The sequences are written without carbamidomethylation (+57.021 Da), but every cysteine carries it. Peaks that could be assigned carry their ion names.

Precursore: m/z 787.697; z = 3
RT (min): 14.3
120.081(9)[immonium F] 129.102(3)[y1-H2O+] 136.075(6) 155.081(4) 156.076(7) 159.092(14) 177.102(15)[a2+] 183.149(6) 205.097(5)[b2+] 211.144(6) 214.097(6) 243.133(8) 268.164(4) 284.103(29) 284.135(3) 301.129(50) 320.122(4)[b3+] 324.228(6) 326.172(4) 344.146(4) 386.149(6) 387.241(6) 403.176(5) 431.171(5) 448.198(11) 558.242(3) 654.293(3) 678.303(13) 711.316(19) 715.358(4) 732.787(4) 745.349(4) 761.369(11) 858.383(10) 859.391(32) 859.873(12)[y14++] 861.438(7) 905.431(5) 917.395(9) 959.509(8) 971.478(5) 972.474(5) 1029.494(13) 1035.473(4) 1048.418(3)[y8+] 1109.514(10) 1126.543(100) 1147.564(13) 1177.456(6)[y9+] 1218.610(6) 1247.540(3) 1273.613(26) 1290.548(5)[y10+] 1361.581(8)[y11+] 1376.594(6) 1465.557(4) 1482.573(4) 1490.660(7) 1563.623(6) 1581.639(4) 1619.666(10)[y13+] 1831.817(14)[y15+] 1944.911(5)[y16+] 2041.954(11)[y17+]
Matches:
1. GFDPLLVEEALEMHQCSEEK: secure, 99%
Modified residues: only the fixed ones | Chemical formula: C101H157N25O36S2 | Monoisotopic mass: 2360.0664 Da | Matched intensity: 17% | Cleavages seen: 10 of 19 | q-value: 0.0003 | Stretches of unproven order: G1-F2, M13-K20

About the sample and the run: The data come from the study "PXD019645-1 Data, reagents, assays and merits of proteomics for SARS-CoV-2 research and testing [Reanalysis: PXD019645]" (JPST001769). Enzyme: trypsin. Recorded on Orbitrap Fusion Lumos.